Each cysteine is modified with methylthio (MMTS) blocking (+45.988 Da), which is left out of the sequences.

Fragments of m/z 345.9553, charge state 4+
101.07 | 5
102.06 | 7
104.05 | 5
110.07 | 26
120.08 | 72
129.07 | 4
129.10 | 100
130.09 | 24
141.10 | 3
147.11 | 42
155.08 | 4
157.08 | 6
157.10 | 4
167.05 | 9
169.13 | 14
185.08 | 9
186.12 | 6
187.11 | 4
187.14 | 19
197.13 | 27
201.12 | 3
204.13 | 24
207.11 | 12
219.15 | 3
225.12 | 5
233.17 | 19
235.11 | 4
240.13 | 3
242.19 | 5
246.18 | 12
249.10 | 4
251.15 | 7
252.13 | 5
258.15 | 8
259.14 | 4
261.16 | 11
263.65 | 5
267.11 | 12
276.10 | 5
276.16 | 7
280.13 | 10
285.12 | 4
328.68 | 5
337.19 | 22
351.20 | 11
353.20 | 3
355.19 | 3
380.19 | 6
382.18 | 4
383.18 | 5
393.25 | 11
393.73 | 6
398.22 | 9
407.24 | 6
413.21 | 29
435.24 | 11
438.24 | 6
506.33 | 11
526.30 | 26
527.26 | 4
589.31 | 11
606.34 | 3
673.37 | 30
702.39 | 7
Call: IKPSLHPGISFGK
Confidence: 0.99
Mass error: -0.3 ppm; Share of listed intensity explained: 49%; Bond coverage: 6 of 12; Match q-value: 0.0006; From protein: Magnesium transporter ALR1 (ALR1, Q08269); Protein positions: 374-386; Species: Saccharomyces cerevisiae
Annotated peaks: 110.07 Imm-H, 120.08 Imm-F, 129.10 y1-H2O+, 130.09 y1-NH3+, 147.11 y1+, 186.12 y2-H2O+, 187.11 y2-NH3+, 204.13 y2+, 240.13 int. GIS-H2O, 242.19 b2+, 258.15 int. GIS, 351.20 y3+, 353.20 y7++, 407.24 b8-NH3++, 413.21 y8-NH3++, 435.24 int. PSLH, 438.24 y4+, 589.31 int. PSLHPG

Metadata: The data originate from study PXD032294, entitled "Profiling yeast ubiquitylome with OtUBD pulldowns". The sample analysed here came from Saccharomyces cerevisiae. Sample details: material: whole cell lysate, affinity pulldown eluate; medium: YPD; time: mid-exponential phase. The proteins underwent trypsin digestion. Instrument: Q Exactive.